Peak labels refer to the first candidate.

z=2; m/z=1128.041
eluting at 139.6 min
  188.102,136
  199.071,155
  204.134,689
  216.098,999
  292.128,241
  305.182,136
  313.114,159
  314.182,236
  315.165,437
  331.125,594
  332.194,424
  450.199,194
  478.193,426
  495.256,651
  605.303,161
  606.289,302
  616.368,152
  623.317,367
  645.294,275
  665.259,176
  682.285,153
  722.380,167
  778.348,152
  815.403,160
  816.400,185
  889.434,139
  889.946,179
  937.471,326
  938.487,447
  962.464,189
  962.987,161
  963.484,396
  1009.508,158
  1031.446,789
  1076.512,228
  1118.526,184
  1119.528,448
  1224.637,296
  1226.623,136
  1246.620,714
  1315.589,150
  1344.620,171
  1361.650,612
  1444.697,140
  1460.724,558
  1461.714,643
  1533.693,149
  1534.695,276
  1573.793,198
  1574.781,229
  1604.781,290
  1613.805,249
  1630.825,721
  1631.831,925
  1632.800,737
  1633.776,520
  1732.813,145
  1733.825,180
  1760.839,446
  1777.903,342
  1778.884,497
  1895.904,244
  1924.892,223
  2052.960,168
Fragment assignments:
* 204.134 = y2
* 332.194 = y3
* 495.256 = y4
* 623.317 = y5
* 722.380 = y6
* 1224.637 = y11
* 1361.650 = y12
* 1460.724 = y13
* 1573.793 = y14
* 1630.825 = y15
* 1777.903 = y16
* 962.987 = y17++
* 216.098 = b2
* 331.125 = b3
* 478.193 = b4
* 682.285 = b6
* 1031.446 = b9
* 1315.589 = b12
* 1533.693 = b14
* 1760.839 = b16
* 314.182 = y3-H2O
* 315.165 = y3-NH3
* 606.289 = y5-NH3
* 1344.620 = y12-NH3
* 1613.805 = y15-NH3
* 199.071 = b2-NH3
* 313.114 = b3-H2O
* 665.259 = b6-NH3
* 778.348 = b7-NH3
* 188.102 = a2
* 450.199 = a4
* 1119.528 = p-NH3++
* 292.128 = QY internal
* 1461.714 = y13 M+1
* 1534.695 = b14 M+1
* 1631.831 = y15 M+1
Candidates, best first:
1) NTDFFGLVDGLNFAVQYQGK with a sodium ion in place of a proton (+21.982 Da); the site is not settled	probable, 90%

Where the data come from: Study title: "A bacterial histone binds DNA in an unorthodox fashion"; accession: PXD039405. The sample: organism: Bdellovibrio bacteriovorus; material: cells; extract: whole cell extract; method: Q Exactive, HCD, 120 min gradient. Protease: trypsin. MS/MS fragmentation: HCD.